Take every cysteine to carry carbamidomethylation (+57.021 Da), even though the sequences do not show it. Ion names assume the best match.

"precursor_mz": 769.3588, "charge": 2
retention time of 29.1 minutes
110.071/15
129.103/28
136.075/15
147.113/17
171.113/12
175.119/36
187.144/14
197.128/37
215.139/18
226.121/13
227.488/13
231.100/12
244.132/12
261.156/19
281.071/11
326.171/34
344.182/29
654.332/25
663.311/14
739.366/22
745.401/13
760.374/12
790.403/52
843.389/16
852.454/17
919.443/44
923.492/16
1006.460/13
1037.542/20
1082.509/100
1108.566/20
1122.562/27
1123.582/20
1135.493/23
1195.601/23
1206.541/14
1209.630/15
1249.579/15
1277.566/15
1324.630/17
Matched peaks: 147.113 y1 +K, 261.156 y2 +N, 654.332 y11++, 843.389 b7, 1006.460 b8 +Y, 1135.493 b9 +E, 1206.541 b10 +A, 1277.566 b11 +A, 129.103 y1-H2O, 244.132 y2-NH3, 790.403 y7-H2O, 1249.579 a11, 136.075 imm Y
Interpretation: DDVREDLYEAANK
Reliability: 0.99
Not ruled out: nothing close
Molecular formula: C64H100N18O26 | Calculated mass: 1536.7056 Da | Backbone bonds with an ion: 7 of 12 | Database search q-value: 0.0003 | Precursor neutral mass: 1536.703 Da

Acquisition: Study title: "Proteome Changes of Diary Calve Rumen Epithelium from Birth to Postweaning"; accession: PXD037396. This sample is of Bos taurus origin. Conditions of this sample: strain: Holstein; material: rumen epithelium. For digestion, trypsin was used. Instrument and fragmentation method: Q Exactive HF, HCD.